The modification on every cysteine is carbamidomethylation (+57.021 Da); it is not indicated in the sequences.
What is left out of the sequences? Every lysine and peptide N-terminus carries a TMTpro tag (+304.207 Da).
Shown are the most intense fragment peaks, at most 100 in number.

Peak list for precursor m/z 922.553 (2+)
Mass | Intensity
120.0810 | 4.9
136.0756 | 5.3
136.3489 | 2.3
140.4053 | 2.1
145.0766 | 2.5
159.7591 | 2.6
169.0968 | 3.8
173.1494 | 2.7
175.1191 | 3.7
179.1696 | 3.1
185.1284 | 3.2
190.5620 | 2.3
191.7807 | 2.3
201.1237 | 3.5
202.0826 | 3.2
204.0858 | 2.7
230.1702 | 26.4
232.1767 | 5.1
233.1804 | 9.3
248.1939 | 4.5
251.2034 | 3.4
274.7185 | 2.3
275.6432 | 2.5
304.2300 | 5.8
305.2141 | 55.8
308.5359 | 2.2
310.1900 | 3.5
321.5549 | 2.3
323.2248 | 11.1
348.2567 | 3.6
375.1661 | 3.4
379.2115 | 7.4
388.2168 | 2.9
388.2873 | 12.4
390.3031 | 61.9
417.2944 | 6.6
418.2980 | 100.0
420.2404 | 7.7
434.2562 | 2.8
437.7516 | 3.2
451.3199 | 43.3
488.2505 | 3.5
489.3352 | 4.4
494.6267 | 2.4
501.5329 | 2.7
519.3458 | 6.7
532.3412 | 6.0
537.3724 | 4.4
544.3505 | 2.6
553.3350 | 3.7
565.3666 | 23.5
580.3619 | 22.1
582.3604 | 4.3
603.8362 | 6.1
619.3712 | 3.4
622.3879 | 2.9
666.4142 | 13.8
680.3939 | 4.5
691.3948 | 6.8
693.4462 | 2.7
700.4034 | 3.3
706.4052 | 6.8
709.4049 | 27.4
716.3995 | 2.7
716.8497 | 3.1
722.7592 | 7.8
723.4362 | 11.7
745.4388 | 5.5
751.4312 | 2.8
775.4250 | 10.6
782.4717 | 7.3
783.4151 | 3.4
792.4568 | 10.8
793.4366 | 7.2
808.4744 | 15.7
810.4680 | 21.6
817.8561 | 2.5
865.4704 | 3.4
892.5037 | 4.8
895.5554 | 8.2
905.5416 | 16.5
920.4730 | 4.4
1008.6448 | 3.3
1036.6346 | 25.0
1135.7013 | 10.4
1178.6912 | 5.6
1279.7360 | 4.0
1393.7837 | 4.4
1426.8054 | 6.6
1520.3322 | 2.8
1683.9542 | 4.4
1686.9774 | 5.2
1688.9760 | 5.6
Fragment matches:
m/z 451.3199: y1 +K
m/z 580.3619: y2 +E
m/z 709.4049: y3 +E
m/z 808.4744: y4 +V
m/z 1178.6912: y8
m/z 1279.7360: y9 +T
m/z 1426.8054: y10 +F
m/z 418.2980: b1 +I
m/z 565.3666: b2 +F
m/z 666.4142: b3 +T
m/z 723.4362: b4 +G
m/z 810.4680: b5 +S
m/z 1036.6346: b7 +LL
m/z 1135.7013: b8 +V
m/z 1393.7837: b10 +EE
m/z 691.3948: y3-18
m/z 792.4568: b5-18
m/z 905.5416: b6-18
m/z 390.3031: a1
m/z 537.3724: a2
m/z 782.4717: a5
m/z 1008.6448: a7
m/z 201.1237: int(SL)
m/z 120.0810: immonium F
m/z 305.2141: intact tag
Leading candidate: IFTGSLLVEEK (very high)
Modifications: only the fixed ones
Formula: C73[13C]14H144N14[15N]4O24
Monoisotopic mass: 1843.0952 Da
Explained intensity: 61%
Bonds covered: 9 of 10
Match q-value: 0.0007
From protein: MAP kinase-activating death domain protein (Madd, O08873)
Residues: 225-235
Taxon: Rattus norvegicus
Observed mass: 1843.091 Da
Stretches of unproven order: none

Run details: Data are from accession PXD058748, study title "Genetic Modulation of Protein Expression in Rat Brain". Source species: Rattus norvegicus. Experimental condition: material: whole brain. Protease for the digest: trypsin. How were the spectra acquired? On Orbitrap Fusion, using HCD.